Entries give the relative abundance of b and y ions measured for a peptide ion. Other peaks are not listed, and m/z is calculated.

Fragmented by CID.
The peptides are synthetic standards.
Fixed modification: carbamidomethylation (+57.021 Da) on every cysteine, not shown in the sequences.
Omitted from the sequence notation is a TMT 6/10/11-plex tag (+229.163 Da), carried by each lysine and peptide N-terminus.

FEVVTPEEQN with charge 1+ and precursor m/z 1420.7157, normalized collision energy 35
- 506.281 (32) b2,
- 605.350 (37) b3,
- 616.257 (6) y5,
- 704.418 (61) b4,
- 717.305 (5) y6,
- 805.466 (100) b5,
- 1031.561 (21) b7,
- 1044.484 (1) y9,
- 1160.604 (31) b8,
- 1288.662 (32) b9